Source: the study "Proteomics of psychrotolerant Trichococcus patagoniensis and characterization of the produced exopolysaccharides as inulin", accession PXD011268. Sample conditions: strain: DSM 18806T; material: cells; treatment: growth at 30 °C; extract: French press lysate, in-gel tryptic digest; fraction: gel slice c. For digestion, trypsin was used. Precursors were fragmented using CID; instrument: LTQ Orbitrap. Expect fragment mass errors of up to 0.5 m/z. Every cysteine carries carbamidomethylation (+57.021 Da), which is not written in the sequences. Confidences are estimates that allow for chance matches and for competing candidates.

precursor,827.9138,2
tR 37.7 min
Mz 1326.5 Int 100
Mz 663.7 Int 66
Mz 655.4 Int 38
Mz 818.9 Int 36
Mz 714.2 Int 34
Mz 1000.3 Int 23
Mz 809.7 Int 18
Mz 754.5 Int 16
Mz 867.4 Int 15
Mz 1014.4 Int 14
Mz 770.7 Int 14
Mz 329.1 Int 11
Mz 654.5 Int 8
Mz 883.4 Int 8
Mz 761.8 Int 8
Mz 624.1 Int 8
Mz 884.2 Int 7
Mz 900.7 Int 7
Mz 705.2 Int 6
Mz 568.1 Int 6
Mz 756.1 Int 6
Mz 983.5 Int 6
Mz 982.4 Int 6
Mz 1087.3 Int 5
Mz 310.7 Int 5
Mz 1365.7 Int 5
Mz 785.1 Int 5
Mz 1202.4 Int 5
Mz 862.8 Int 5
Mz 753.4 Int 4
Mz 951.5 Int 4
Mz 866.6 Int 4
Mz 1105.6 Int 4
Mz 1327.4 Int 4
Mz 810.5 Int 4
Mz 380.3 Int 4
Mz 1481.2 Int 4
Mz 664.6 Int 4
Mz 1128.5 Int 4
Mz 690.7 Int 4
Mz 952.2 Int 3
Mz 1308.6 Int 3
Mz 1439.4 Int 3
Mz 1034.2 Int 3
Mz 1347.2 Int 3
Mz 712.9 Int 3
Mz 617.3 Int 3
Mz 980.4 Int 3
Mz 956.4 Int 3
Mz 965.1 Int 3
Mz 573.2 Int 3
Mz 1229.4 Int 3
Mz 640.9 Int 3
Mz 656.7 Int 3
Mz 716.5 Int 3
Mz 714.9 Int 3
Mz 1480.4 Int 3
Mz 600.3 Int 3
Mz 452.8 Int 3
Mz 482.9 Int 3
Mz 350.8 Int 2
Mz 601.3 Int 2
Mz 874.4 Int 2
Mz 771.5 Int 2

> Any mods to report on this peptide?
No, nothing to report.

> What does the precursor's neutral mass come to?
(m/z − 1.00728) × 2 = 1653.813 Da.

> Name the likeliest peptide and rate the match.
1) GGLTPTNFIVSDYDR (secure, 99%)

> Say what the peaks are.
1326.5 -> y11 | 663.7 -> y11²⁺ | 655.4 -> y5 | 818.9 -> prec-H2O²⁺ | 714.2 -> y12²⁺ | 1000.3 -> b10 | 754.5 -> y6 | 867.4 -> y7 | 1014.4 -> y8 | 770.7 -> y13²⁺ | 329.1 -> b4 | 883.4 -> b9-H2O | 624.1 -> b7-NH3 | 568.1 -> y4 | 983.5 -> b10-NH3 | 982.4 -> b10-H2O | 1087.3 -> b11 | 1365.7 -> b13 | 1202.4 -> b12 | 1327.4 -> y11 isotope | 1128.5 -> y9 | 1308.6 -> y11-H2O | 1229.4 -> y10